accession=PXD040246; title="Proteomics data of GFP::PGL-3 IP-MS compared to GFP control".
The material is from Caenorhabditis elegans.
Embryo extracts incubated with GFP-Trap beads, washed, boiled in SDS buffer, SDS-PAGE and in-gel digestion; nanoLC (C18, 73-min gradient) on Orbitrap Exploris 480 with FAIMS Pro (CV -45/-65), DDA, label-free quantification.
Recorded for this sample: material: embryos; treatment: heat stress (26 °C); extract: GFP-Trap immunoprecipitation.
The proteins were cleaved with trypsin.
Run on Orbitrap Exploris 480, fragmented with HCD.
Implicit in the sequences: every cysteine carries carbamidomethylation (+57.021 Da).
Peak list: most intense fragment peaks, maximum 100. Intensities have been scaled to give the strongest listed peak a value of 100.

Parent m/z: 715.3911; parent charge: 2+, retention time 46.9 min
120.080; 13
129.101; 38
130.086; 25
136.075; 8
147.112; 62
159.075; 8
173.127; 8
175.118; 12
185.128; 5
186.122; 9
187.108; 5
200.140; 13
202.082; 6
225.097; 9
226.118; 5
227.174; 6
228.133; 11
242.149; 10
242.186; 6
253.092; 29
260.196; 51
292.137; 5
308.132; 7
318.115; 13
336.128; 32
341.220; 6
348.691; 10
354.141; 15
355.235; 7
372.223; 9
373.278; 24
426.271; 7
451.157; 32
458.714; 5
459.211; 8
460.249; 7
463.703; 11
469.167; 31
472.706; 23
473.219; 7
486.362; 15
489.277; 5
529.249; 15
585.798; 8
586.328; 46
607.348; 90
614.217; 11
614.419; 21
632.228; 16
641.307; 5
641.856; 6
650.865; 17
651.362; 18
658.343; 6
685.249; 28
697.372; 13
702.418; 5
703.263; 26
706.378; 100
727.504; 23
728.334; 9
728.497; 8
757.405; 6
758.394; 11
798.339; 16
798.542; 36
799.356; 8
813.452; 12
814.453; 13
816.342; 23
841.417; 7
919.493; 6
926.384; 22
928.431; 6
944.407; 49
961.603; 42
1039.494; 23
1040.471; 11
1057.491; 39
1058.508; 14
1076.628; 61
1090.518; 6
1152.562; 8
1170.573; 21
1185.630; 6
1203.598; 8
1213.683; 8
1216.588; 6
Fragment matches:
129.101 y1-H2O
130.086 y1-NH3
136.075 imm. Y
147.112 y1
185.128 internal AI
225.097 internal SH
227.174 internal LL
242.149 internal IQ
242.186 y2-H2O
253.092 internal HD
260.196 y2
336.128 b3-H2O
354.141 b3
355.235 internal IQL
373.278 y3
426.271 internal AIQL
451.157 b4-H2O
463.703 b8-H2O++
469.167 b4
472.706 b8++
486.362 y4
529.249 b9++
607.348 y10++
614.217 b5-H2O
614.419 y5
632.228 b5
641.856 y11-H2O++
650.865 y11++
651.362 y11++ iso1
685.249 b6-H2O
703.263 b6
706.378 prec-H2O++
727.504 y6
798.339 b7-H2O
798.542 y7
816.342 b7
926.384 b8-H2O
944.407 b8
961.603 y8
1040.471 b9-NH3
1057.491 b9
1076.628 y9
1152.562 b10-H2O
1170.573 b10
1213.683 y10
Candidate: ESHDYAIQLLLK, confident, 99%
PTMs: none
Formula: C65H104N16O20
Precursor mass error: +4.5 ppm
Source protein: Importin N-terminal domain-containing protein (xpo-1, Q23089)